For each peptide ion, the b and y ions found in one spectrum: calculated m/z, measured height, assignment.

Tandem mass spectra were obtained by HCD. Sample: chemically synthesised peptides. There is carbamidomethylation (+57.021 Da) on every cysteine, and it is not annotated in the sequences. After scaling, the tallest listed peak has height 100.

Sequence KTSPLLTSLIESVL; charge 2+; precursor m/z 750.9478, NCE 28
[132.102 66.25] (y1)
[231.170 71.65] (y2)
[447.245 31.08] (y4)
[471.287 25.68] (b9(2+))
[527.319 36.51] (b5)
[527.829 54.06] (b10(2+))
[592.350 89.21] (b11(2+))
[635.866 85.17] (b12(2+))
[640.403 67.56] (b6)
[685.401 82.44] (b13(2+))
[741.451 33.78] (b7)
[941.567 100.00] (b9)
[1054.651 78.41] (b10)
[1183.693 60.83] (b11)
[1270.725 40.54] (b12)
[1271.746 27.03] (y12)

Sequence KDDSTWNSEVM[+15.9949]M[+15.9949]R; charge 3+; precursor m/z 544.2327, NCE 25
[175.119 6.00] (y1)
[235.099 5.00] (y3(2+))
[244.129 3.00] (b2)
[284.633 24.00] (y4(2+))
[322.154 11.00] (y2)
[349.154 4.00] (y5(2+))
[359.156 5.00] (b3)
[367.161 18.99] (b6(2+))
[392.670 25.00] (y6(2+))
[424.183 10.00] (b7(2+))
[446.188 6.00] (b4)
[449.691 17.00] (y7(2+))
[467.699 23.00] (b8(2+))
[469.190 66.02] (y3)
[532.220 18.99] (b9(2+))
[542.731 4.00] (y8(2+))
[547.236 50.00] (b5)
[568.258 100.00] (y4)
[697.301 36.01] (y5)
[733.315 36.01] (b6)
[784.333 41.99] (y6)
[847.358 20.00] (b7)
[898.376 13.00] (y7)
[934.390 7.00] (b8)
[1063.433 10.00] (b9)

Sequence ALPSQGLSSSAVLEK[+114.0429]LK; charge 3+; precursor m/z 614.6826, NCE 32
[147.113 13.00] (y1)
[185.128 26.00] (b2)
[260.197 9.00] (y2)
[372.734 11.00] (y5(2+))
[422.269 6.00] (y6(2+))
[502.335 29.00] (y3)
[631.377 75.00] (y4)
[667.377 2.00] (b7)
[737.417 3.00] (y13(2+))
[744.461 100.00] (y5)
[754.409 2.00] (b8)
[780.933 4.00] (y14(2+))
[829.460 52.00] (y15(2+))
[843.530 38.99] (y6)
[914.567 7.00] (y7)
[999.511 3.00] (b11)
[1001.599 14.00] (y8)
[1088.631 13.00] (y9)
[1175.663 31.01] (y10)
[1288.747 4.00] (y11)
[1345.769 9.00] (y12)

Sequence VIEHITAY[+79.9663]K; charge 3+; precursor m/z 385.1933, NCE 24
[147.113 8.00] (y1)
[213.160 6.00] (b2)
[390.142 8.00] (y2)
[406.689 54.98] (y6(2+))
[461.180 12.00] (y3)
[471.210 43.99] (y7(2+))
[479.261 4.00] (b4)
[527.752 100.00] (y8(2+))
[562.227 45.00] (y4)
[675.311 30.00] (y5)
[812.370 8.00] (y6)
[941.413 1.00] (y7)

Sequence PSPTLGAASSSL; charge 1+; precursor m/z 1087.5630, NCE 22
[383.193 5.00] (b4)
[496.277 16.00] (b5)
[553.298 11.00] (b6)
[592.294 15.00] (y7)
[624.335 30.00] (b7)
[695.372 50.98] (b8)
[705.378 11.00] (y8)
[782.404 29.00] (b9)
[869.436 35.01] (b10)
[903.478 100.00] (y10)
[956.468 33.01] (b11)
[990.510 6.00] (y11)

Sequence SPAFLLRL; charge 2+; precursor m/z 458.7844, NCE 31
[185.092 37.99] (b2)
[256.129 29.00] (b3)
[288.203 8.00] (y2)
[401.287 20.00] (y3)
[403.198 3.00] (b4)
[415.268 30.00] (y7(2+))
[514.371 47.00] (y4)
[661.440 83.01] (y5)
[732.477 100.00] (y6)
[829.529 5.00] (y7)

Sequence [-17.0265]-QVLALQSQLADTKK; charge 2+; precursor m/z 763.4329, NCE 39
[147.113 5.00] (y1)
[211.108 2.00] (b2)
[275.208 8.00] (y2)
[324.192 100.00] (b3)
[376.255 17.00] (y3)
[395.229 39.99] (b4)
[491.282 11.00] (y4)
[508.313 4.00] (b5)
[562.320 12.00] (y5)
[675.404 9.00] (y6)
[803.462 3.00] (y7)
[890.494 18.01] (y8)
[1018.553 8.00] (y9)
[1131.637 6.00] (y10)
[1202.674 3.00] (y11)

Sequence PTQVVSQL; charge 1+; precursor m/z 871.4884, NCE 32
[199.108 5.00] (b2)
[260.160 4.00] (y2)
[327.166 91.02] (b3)
[347.193 5.00] (y3)
[426.235 100.00] (b4)
[525.303 27.00] (b5)
[612.335 8.00] (b6)

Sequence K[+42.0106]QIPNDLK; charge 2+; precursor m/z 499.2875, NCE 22
[147.113 14.00] (y1)
[260.197 34.01] (y2)
[299.171 58.01] (b2)
[375.224 1.00] (y3)
[412.255 64.99] (b3)
[489.267 3.00] (y4)
[586.320 100.00] (y5)
[699.404 64.99] (y6)
[738.378 25.00] (b6)
[827.462 7.00] (y7)
[851.462 8.00] (b7)

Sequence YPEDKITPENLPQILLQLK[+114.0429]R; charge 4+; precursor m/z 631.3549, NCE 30
[175.119 6.00] (y1)
[261.123 4.00] (b2)
[265.674 3.00] (y3(2+))
[329.703 2.00] (y4(2+))
[386.245 10.00] (y5(2+))
[417.257 29.00] (y2)
[424.213 2.00] (b7(2+))
[442.787 5.00] (y6(2+))
[530.341 54.98] (y3)
[594.283 14.00] (b10(2+))
[611.885 14.00] (y9(2+))
[650.825 48.00] (b11(2+))
[658.399 100.00] (y4)
[699.351 9.00] (b12(2+))
[746.372 6.00] (b6)
[763.380 95.02] (b13(2+))
[771.484 91.99] (y5)
[819.922 42.99] (b14(2+))
[847.420 16.00] (b7)
[876.464 10.00] (b15(2+))
[884.568 33.01] (y6)
[997.652 9.00] (y7)
[1073.515 4.00] (b9)
[1187.558 4.00] (b10)
[1222.763 4.00] (y9)
[1300.642 15.00] (b11)

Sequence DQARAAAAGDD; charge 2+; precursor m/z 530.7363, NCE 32
[134.045 45.00] (y1)
[244.093 43.99] (b2)
[249.072 47.00] (y2)
[306.093 21.00] (y3)
[307.156 5.00] (b6(2+))
[315.130 12.00] (b3)
[342.675 20.00] (b7(2+))
[377.130 15.00] (y4)
[378.193 5.00] (b8(2+))
[406.704 3.00] (b9(2+))
[448.167 7.00] (y5)
[464.218 3.00] (b10(2+))
[471.231 9.00] (b4)
[542.268 7.00] (b5)
[613.305 43.99] (b6)
[684.342 100.00] (b7)
[746.343 8.00] (y8)
[755.379 68.02] (b8)
[812.401 52.00] (b9)
[817.380 24.00] (y9)
[927.428 27.00] (b10)

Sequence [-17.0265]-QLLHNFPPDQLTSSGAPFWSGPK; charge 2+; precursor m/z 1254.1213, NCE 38
[147.113 4.00] (y1)
[244.166 21.00] (y2)
[301.187 31.01] (y3)
[388.219 37.99] (y4)
[475.266 64.01] (b4)
[574.298 25.00] (y5)
[589.309 100.00] (b5)
[721.367 8.00] (y6)
[736.378 37.99] (b6)
[818.420 56.01] (y7)
[833.430 4.00] (b7)
[886.436 4.00] (y17(2+))
[889.457 6.00] (y8)
[946.478 9.00] (y9)
[1033.510 6.00] (y10)
[1045.510 4.00] (b9)
[1085.521 2.00] (y20(2+))
[1120.542 8.00] (y11)
[1173.569 3.00] (b10)
[1221.590 5.00] (y12)
[1334.674 4.00] (y13)
[1577.759 2.00] (y15)
[1674.812 3.00] (y16)
[1771.865 7.00] (y17)

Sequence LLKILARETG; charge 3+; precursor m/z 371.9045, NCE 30
[177.087 4.00] (y2)
[227.175 9.00] (b2)
[355.270 21.00] (b3)
[444.269 20.00] (y8(2+))
[462.231 16.00] (y4)
[468.354 15.00] (b4)
[500.811 8.00] (y9(2+))
[533.268 72.02] (y5)
[646.352 81.01] (y6)
[759.436 100.00] (y7)
[887.531 6.00] (y8)

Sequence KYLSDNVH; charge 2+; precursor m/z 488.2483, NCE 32
[156.077 100.00] (y1)
[255.145 14.00] (y2)
[292.166 9.00] (b2)
[369.188 11.00] (y3)
[405.250 7.00] (b3)
[484.215 9.00] (y4)
[571.247 36.01] (y5)
[607.309 4.00] (b5)
[684.331 56.98] (y6)
[721.352 5.00] (b6)
[820.420 13.00] (b7)
[847.394 38.99] (y7)